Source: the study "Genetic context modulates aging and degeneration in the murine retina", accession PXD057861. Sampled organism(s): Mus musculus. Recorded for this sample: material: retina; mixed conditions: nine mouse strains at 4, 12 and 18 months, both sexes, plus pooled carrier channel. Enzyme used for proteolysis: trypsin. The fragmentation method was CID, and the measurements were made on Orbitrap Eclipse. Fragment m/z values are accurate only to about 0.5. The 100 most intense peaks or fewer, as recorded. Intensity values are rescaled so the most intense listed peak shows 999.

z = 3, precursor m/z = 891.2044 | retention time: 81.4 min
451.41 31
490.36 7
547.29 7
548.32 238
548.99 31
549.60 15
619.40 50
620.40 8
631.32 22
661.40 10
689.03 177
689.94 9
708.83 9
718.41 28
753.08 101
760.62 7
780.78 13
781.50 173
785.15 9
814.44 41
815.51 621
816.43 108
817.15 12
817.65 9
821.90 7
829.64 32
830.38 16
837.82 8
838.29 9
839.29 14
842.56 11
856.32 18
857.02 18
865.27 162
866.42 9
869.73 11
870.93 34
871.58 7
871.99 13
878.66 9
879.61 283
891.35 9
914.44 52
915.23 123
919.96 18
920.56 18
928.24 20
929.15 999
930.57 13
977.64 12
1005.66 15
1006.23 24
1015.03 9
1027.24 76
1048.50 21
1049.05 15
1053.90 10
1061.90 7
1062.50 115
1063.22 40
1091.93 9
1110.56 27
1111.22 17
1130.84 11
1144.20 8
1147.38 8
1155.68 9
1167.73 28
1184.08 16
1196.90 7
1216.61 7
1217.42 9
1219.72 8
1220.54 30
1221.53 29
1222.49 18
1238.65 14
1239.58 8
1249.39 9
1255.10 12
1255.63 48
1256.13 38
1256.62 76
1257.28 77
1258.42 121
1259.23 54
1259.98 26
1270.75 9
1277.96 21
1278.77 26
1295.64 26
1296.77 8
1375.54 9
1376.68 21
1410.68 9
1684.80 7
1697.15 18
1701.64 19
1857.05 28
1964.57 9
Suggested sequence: (tmtpro)-GQEPLK(tmtpro)DQGPVVPGLPK(tmtpro), probability 0.99
Modifications: a TMTpro tag on the N-terminus, a TMTpro tag on K6 and a TMTpro tag on K17
Mass error: +0.9 ppm
Intensity explained: 67%
Bonds covered: 12 of 16
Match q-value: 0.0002
Order not fixed by the main ion series: G1-E3, P4-L5, P10-V11
Labelled peaks:
ion	m/z
b12++	929.15
y5	815.51
b11++	879.61
y2	548.32
b7++	689.03
b9++	781.50
b15++	1062.50
y5 13C	816.43
b8++	753.08
y14++	1027.24
y6	914.44
b3	619.40
b5	829.64
y1	451.41
y4	718.41
b12	1857.05
y9	1167.73
y8	1110.56
y10	1295.64
y10-NH3	1278.77
b14++	1006.23
b6++	631.32
b7	1376.68
y10 13C	1296.77
b3 13C	620.40